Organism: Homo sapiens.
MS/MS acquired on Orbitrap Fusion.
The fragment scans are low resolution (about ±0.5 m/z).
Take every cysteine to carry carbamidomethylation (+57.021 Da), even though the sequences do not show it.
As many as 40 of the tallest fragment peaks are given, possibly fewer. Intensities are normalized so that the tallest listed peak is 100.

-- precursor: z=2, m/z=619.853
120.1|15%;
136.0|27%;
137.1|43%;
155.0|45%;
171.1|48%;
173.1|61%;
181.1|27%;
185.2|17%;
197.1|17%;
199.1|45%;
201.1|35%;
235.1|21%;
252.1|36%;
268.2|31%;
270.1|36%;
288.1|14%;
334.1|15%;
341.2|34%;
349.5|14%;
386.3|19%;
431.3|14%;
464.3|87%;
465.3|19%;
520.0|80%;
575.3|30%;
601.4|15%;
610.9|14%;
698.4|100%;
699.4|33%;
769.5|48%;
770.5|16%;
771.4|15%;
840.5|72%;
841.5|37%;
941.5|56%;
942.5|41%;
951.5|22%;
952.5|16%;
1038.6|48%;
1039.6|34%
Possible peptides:
1. AEPTAAPHPVLK[Label:13C(6)15N(2)] (confidence 99%)
PTMs: a heavy SILAC label on K12
Theoretical neutral mass: 1237.6910 Da
Bond coverage: 9 of 11
Protein: Transcriptional repressor p66-alpha (GATAD2A, Q86YP4)
Peak identities:
- 155.0: y1
- 268.2: y2
- 464.3: y4
- 601.4: y5
- 698.4: y6
- 769.5: y7
- 840.5: y8
- 941.5: y9
- 1038.6: y10
- 520.0: y10++
- 201.1: b2
- 137.1: y1-H2O
- 575.3: y11-H2O++
- 173.1: a2
- 270.1: a3
- 610.9: p-H2O++
- 465.3: y4 iso1
- 699.4: y6 iso1
- 770.5: y7 iso1
- 841.5: y8 iso1
- 942.5: y9 iso1
- 1039.6: y10 iso1